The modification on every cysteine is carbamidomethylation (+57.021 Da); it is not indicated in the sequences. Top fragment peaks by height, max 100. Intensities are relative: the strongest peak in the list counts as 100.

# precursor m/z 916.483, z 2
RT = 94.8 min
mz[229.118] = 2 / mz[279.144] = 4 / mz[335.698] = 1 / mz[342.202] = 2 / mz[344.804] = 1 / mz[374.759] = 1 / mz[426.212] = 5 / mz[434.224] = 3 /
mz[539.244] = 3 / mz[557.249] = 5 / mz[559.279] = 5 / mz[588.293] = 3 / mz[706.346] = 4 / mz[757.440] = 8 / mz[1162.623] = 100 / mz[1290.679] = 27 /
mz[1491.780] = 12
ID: DLLAEGAPVLFFPEGTR
Probability correct: 90%
Lower-ranked matches: n/a
Formula: C85H130N20O25
Intensity explained: 75%
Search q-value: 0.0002
Measured neutral mass: 1830.951 Da
Stretches of unproven order: D1-L2, A4-E5, G6-A7, P8-F11, P13-R17
Peaks accounted for:
mz,ion
229.118,b(2)
342.202,b(3)
559.279,y(5)
706.346,y(6)
1162.623,y(10)
1290.679,y(12)

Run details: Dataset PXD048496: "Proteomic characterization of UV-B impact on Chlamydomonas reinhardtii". In terms of species, the sample is from Chlamydomonas reinhardtii. Sample details: material: cells, membrane-enriched pellet; treatment: UV-B; time: 16 h; medium: High Salt Medium. Enzymatic digestion was performed using trypsin. The mass spectrometer was Q Exactive HF.